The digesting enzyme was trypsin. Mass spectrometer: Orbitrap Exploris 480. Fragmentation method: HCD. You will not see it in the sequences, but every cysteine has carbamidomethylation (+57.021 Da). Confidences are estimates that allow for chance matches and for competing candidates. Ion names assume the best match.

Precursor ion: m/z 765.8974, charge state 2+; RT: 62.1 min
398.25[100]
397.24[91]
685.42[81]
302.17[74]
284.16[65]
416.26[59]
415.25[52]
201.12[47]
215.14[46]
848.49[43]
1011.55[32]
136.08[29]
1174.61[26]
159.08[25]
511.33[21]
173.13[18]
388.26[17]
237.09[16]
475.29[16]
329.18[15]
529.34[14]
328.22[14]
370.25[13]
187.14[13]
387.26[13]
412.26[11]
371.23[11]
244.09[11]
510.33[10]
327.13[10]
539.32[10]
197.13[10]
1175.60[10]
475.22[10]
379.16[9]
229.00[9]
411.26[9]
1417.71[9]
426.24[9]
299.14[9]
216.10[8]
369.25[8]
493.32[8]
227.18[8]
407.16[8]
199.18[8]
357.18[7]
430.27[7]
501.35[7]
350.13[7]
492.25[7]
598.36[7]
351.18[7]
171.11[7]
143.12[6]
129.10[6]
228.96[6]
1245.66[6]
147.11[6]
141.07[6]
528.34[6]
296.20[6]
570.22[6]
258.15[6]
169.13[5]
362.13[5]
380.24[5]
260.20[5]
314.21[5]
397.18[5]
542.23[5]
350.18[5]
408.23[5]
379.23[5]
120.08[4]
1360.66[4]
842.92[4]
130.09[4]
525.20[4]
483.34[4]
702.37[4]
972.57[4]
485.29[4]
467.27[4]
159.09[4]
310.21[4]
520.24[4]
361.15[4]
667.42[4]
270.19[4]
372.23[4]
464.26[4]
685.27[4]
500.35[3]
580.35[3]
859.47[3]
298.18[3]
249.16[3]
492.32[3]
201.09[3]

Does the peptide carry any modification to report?
Yes. Modification(s): deamidation on N3.

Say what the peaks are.
* 129.10 = y1-H2O
* 130.09 = y1-NH3
* 136.08 = Imm-Y
* 143.12 = a2
* 147.11 = y1
* 171.11 = b2
* 244.09 = internal GN(+0.98)A
* 258.15 = a3
* 260.20 = y2
* 298.18 = internal PLS
* 329.18 = a4
* 350.13 = internal N(+0.98)AY
* 357.18 = b4
* 371.23 = y3-NH3
* 388.26 = y3
* 407.16 = internal GN(+0.98)AY
* 426.24 = internal PLSQ
* 475.29 = y4
* 492.25 = a5
* 520.24 = b5
* 539.32 = internal PLSQL
* 667.42 = y6-H2O
* 685.42 = y6
* 848.49 = y7
* 1011.55 = y8
* 1174.61 = y9
* 1245.66 = y10
* 1360.66 = y11
* 1417.71 = y12

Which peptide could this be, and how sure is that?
{"IGN(+0.98)AYYYPLSQLK": "confident"}

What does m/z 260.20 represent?
m/z 260.20 corresponds to y2, i.e. the last 2 residues (LK), charge 1+.

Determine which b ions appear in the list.
b2, b4 and b5.

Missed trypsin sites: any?
The peptide contains none.